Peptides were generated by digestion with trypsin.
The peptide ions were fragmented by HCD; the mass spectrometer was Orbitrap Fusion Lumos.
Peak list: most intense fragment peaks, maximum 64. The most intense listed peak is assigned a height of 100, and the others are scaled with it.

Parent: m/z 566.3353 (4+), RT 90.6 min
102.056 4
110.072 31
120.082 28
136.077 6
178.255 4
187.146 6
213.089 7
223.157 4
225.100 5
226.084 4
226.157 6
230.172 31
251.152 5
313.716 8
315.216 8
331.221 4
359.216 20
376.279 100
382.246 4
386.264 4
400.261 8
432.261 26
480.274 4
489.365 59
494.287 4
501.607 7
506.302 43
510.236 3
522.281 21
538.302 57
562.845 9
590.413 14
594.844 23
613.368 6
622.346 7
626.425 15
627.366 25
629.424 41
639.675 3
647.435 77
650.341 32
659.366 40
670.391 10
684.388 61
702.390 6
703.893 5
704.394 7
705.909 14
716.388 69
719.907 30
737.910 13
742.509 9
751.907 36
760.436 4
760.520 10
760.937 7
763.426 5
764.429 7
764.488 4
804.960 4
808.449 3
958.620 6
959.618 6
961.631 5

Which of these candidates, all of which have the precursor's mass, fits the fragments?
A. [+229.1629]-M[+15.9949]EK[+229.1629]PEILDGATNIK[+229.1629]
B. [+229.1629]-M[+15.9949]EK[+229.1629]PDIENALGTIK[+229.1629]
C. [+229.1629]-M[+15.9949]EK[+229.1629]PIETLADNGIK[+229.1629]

[+229.1629]-M[+15.9949]EK[+229.1629]PDIENALGTIK[+229.1629], labeled B. b and y ion matches: 3 for A, 12 for B and 3 for C.

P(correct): 99%
Fragment assignments:
m/z 376.28: y1
m/z 489.37: y2
m/z 590.41: y3
m/z 647.44: y4
m/z 760.52: y5
m/z 432.26: b3++
m/z 538.30: b5++
m/z 594.84: b6++
m/z 659.37: b7++
m/z 716.39: b8++
m/z 751.91: b9++
m/z 808.45: b10++
m/z 629.42: y4-H2O
m/z 315.22: y4-H2O++
m/z 742.51: y5-H2O
m/z 213.09: PD internal
m/z 102.06: E immonium
m/z 230.17: intact tag